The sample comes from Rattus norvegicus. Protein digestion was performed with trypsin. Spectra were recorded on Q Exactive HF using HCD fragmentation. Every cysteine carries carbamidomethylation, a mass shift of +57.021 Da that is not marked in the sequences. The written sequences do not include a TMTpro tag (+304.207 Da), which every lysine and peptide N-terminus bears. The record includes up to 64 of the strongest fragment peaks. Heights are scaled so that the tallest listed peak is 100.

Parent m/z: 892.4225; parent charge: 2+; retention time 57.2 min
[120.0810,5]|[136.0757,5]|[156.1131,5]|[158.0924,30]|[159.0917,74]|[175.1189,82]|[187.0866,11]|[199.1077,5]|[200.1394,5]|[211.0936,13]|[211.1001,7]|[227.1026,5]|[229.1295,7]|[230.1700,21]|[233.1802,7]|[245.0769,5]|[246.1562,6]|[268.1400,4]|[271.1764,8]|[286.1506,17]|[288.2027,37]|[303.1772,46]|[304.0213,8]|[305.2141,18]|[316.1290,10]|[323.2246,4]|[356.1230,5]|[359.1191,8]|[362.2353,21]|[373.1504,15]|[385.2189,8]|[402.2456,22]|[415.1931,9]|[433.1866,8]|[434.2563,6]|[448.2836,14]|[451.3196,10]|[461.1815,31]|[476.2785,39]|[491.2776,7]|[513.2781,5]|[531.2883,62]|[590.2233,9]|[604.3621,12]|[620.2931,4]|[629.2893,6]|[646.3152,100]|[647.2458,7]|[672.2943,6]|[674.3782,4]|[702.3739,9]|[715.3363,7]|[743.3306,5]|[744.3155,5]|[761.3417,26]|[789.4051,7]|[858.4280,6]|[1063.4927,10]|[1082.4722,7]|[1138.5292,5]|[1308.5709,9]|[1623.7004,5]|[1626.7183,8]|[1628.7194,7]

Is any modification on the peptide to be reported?
Yes: deamidation on N8.

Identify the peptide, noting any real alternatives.
GNPESSFN(+0.98)DENLR, confident

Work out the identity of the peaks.
immonium F	120.0810
y1-NH3	158.0924
y1	175.1189
int PE-CO	199.1077
int PE	227.1026
int DE	245.0769
y2-NH3	271.1764
y2	288.2027
cleaved tag	305.2141
int DEN	359.1191
b1	362.2353
y3-NH3	385.2189
y3	402.2456
a2	448.2836
b2	476.2785
y4-H2O	513.2781
y4	531.2883
y5-NH3	629.2893
y5	646.3152
a4	674.3782
b4	702.3739
y6-H2O	743.3306
y6-NH3	744.3155
y6	761.3417
b5	789.4051
b6-H2O	858.4280
y9	1082.4722
b8	1138.5292
y11	1308.5709

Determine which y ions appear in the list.
y1, y2, y3, y4, y5, y6, y9 and y11.

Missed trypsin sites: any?
No.

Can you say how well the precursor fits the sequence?
Error in ppm: -2.3 (calculated m/z 892.4245).